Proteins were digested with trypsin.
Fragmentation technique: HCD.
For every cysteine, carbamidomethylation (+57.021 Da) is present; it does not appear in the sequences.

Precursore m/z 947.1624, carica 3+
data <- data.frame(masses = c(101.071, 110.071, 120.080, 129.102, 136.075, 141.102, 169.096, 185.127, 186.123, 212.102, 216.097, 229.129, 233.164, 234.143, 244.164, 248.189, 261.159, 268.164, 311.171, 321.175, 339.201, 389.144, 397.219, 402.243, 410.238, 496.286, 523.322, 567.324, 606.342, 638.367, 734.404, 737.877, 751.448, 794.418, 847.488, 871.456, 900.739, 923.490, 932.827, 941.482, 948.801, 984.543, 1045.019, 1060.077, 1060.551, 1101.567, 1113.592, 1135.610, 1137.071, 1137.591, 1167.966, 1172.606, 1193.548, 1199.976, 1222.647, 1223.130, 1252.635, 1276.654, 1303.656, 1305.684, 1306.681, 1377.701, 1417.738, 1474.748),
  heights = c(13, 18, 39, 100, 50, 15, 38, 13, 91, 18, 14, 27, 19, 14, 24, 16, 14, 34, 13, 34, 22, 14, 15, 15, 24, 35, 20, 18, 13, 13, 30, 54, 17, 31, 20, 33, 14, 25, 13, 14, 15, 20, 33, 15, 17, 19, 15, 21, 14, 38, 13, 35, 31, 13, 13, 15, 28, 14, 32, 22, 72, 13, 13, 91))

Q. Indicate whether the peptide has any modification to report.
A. Yes: carbamylation on the N-terminus.

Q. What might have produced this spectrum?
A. [Carbamyl]-GKPAVAALGDLTDLPTYEHIQTALSSK, 99%

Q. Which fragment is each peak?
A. 234.143 (y2); 321.175 (y3); 606.342 (y6); 734.404 (y7); 847.488 (y8); 984.543 (y9); 1113.592 (y10); 1276.654 (y11); 1377.701 (y12); 1474.748 (y13); 737.877 (y13++); 794.418 (y14++); 1045.019 (y19++); 1101.567 (y20++); 1137.071 (y21++); 1172.606 (y22++); 229.129 (b2); 397.219 (b4); 496.286 (b5); 567.324 (b6); 638.367 (b7); 751.448 (b8); 923.490 (b10); 1252.635 (b13); 1303.656 (b25++); 129.102 (y1-H2O); 212.102 (b2-NH3); 311.171 (b7-NH3++); 941.482 (prec-NH3+++); 141.102 (int PA-CO); 169.096 (int PA); 185.127 (int AL); 268.164 (int PAV); 339.201 (int PAVA); 410.238 (int PAVAA); 523.322 (int PAVAAL); 101.071 (imm Q); 110.071 (imm H); 136.075 (imm Y)

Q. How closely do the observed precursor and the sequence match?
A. Calculated m/z 947.1661 implies an error of -3.9 ppm.

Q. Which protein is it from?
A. Mitochondrial-processing peptidase subunit alpha (PMPCA, Q10713), residues 487 to 513.